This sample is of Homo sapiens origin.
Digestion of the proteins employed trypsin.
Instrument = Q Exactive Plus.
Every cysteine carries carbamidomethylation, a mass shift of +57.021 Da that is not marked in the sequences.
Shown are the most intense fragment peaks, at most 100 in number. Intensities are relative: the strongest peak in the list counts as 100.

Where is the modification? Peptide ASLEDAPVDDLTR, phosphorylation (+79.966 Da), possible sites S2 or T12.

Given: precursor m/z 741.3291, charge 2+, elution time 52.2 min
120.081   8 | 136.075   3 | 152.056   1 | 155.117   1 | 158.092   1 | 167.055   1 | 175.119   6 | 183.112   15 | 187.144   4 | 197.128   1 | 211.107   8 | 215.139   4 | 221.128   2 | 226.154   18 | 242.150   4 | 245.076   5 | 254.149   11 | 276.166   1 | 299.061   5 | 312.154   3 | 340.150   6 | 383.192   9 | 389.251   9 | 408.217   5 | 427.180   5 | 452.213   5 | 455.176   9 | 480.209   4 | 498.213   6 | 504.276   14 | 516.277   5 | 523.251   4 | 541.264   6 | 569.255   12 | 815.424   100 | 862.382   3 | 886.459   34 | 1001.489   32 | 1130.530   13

Modification at S2 explains y7+ at 815.424, y8+ at 886.459 and y9+ at 1001.489; modification at T12 does not. With the modification at S2, the peptide reads AS[Phospho]LEDAPVDDLTR.

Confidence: 0.99
Fragment assignments:
m/z 158.092: y1-NH3+
m/z 175.119: y1+
m/z 187.144: internal LT-CO
m/z 197.128: internal PV
m/z 215.139: internal LT
m/z 245.076: internal ED
m/z 254.149: b3-H3PO4+
m/z 276.166: y2+
m/z 312.154: internal PVD
m/z 383.192: b4-H3PO4+
m/z 389.251: y3+
m/z 408.217: y7++
m/z 427.180: internal PVDD
m/z 498.213: b5-H3PO4+
m/z 504.276: y4+
m/z 569.255: b6-H3PO4+
m/z 815.424: y7+
m/z 886.459: y8+
m/z 1001.489: y9+
m/z 1130.530: y10+